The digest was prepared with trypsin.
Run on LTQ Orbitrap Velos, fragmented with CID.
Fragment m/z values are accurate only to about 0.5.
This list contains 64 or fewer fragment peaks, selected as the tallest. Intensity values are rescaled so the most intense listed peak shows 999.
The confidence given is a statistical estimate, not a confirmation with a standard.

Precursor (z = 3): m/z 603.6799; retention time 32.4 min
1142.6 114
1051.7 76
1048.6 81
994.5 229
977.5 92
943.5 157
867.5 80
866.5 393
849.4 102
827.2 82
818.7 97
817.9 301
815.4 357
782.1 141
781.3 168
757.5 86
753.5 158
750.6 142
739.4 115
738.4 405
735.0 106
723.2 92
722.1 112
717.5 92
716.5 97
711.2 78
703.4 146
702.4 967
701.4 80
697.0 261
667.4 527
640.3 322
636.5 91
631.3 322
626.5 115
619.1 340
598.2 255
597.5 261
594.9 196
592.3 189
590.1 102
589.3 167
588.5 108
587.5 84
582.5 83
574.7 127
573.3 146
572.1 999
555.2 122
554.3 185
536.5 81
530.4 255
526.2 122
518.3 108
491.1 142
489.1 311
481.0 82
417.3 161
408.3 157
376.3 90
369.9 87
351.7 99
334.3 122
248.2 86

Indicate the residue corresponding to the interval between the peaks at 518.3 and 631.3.
For a gap of 113.0, the match is leucine or isoleucine (L/I), with residue mass 113.1.

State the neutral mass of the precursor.
Evaluating 3 × (m/z − 1.00728) gives 1808.018 Da.

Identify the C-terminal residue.
Arginine, written R.

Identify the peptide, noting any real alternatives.
[TMT6plex]-NSSLALQQAHLLER
Probability correct: 99%
Other possibilities: none found

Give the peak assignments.
334.3 y5++
369.9 y6++ or y9+++
417.3 y3
518.3 b3
530.4 y4
536.5 b8++
554.3 y9++
572.1 b9++
631.3 b4
640.3 b10++
667.4 y5
697.0 b11++
702.4 b5
703.4 b5 iso1
738.4 y6
739.4 y6 iso1
753.5 b12++
815.4 b6
817.9 b13++
866.5 y7
867.5 y7 iso1
943.5 b7
977.5 y8-NH3
994.5 y8
1142.6 b9

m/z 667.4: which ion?
m/z 667.4 = y5; the last 5 residues (HLLER), charge 1+.

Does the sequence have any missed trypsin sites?
There are none.

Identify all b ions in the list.
b3, b4, b5, b6, b7, b8, b9, b10, b11, b12 and b13.

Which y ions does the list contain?
y3, y4, y5, y6, y7, y8 and y9.